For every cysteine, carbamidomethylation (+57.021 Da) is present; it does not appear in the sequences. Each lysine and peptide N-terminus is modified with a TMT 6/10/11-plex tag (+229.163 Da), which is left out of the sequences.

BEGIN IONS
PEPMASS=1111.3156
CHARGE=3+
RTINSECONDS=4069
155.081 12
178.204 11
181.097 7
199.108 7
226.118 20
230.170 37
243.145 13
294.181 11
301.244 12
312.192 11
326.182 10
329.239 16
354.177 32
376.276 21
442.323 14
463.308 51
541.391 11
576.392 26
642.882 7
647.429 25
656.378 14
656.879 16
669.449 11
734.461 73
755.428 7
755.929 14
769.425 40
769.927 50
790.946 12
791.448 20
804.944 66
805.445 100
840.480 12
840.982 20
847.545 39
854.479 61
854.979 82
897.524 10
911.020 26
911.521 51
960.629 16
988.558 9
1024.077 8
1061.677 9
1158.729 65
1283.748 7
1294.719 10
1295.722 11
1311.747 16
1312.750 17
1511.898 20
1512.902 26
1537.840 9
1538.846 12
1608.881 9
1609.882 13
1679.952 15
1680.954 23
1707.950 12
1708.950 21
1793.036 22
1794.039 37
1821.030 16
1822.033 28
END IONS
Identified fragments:
155.081,int. PG
181.097,int. PT-H2O
199.108,int. PT
226.118,int. QP
230.170,intact tag
294.181,int. PTL-H2O
301.244,a1
312.192,int. PTL
329.239,b1
354.177,int. PGAQ
376.276,y1
442.323,b2
463.308,y2
541.391,b3
576.392,y3
647.429,y4
656.378,b9 2+
656.879,b9 2+ iso1
669.449,b4
734.461,y5
769.425,b11 2+
769.927,b11 2+ iso1
804.944,b12 2+
805.445,b12 2+ iso1
847.545,y6
854.479,b13 2+
854.979,b13 2+ iso1
911.020,b14 2+
911.521,b14 2+ iso1
960.629,y7
1061.677,y8
1158.729,y9
1283.748,a9
1294.719,b9-NH3
1295.722,b9-NH3 iso1
1311.747,b9
1312.750,b9 iso1
1511.898,y13
1512.902,y13 iso1
1537.840,b11
1538.846,b11 iso1
1608.881,b12
1609.882,b12 iso1
1679.952,a13
1680.954,a13 iso1
1707.950,b13
1708.950,b13 iso1
1793.036,a14
1794.039,a14 iso1
1821.030,b14
1822.033,b14 iso1
Candidate peptides:
#1 VLVQVREEEPEAVLPGAQPTLISAISK 99%
Modified residues: only the fixed ones
Chemical formula: C144[13C]8H257N35[15N]2O45
Monoisotopic mass: 3330.9168 Da
Precursor error: +2.4 ppm
Intensity explained: 90%
Backbone bonds with an ion: 18 of 26
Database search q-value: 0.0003
From protein: Fatty acid synthase (Fasn, P19096)
Taxon: Mus musculus
Stretches of unproven order: V5-E9, P10-E11, P15-Q18

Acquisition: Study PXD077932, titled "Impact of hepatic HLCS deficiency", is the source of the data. Origin (species): Mus musculus. Sample details: run type: fraction series; material: liver; genotype: Hlcs floxed; time: 24 h fasted; tmt mix: eGFP-injected control and iCre-injected Hlcs liver knockout; fraction: 9. The digesting enzyme was trypsin. Fragment spectra were generated by HCD and measured on Orbitrap Fusion Lumos.